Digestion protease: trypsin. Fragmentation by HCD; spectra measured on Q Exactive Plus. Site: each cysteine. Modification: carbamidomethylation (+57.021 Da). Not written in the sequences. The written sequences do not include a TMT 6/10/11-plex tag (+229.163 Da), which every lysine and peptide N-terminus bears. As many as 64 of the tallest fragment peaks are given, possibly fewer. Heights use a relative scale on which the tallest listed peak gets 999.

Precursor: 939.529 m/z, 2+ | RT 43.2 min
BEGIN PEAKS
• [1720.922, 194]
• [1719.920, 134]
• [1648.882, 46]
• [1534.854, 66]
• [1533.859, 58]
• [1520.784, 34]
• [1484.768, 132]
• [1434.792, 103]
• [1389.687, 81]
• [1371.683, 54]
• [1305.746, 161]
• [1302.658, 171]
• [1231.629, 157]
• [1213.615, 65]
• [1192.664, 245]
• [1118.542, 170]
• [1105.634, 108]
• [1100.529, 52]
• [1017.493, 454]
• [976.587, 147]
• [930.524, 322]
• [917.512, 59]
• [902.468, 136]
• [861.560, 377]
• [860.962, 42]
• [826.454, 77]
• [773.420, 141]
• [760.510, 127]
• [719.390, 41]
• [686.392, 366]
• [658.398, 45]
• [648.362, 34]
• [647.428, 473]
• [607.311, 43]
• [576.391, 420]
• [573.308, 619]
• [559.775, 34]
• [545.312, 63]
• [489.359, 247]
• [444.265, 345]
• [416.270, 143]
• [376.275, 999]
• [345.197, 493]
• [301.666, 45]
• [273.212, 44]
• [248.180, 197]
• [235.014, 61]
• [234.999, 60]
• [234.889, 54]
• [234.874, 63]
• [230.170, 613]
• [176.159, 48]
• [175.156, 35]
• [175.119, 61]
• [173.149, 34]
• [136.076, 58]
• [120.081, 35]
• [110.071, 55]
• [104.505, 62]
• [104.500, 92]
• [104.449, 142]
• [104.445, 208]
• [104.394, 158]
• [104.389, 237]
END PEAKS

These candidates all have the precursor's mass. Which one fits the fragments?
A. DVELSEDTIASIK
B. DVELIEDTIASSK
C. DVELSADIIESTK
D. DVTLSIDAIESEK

DVELSEDTIASIK, labeled A. The matched b and y ions number 23 for A, 9 for B, 11 for C and 7 for D.

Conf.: 99%
Labelled peaks: 376.275 y1 +K, 489.359 y2 +I, 576.391 y3 +S, 647.428 y4 +A, 760.510 y5 +I, 861.560 y6 +T, 976.587 y7 +D, 1105.634 y8 +E, 1192.664 y9 +S, 1305.746 y10 +L, 1434.792 y11 +E, 1533.859 y12 +V, 345.197 b1 +D, 444.265 b2 +V, 573.308 b3 +E, 686.392 b4 +L, 773.420 b5 +S, 902.468 b6 +E, 1017.493 b7 +D, 1118.542 b8 +T, 1231.629 b9 +I, 1302.658 b10 +A, 1389.687 b11 +S, 1100.529 b8-H2O, 1213.615 b9-H2O, 1371.683 b11-H2O, 1484.768 b12-H2O, 416.270 a2, 545.312 a3, 658.398 a4, 930.524 p-H2O 2+, 230.170 cleaved tag, 1534.854 y12 13C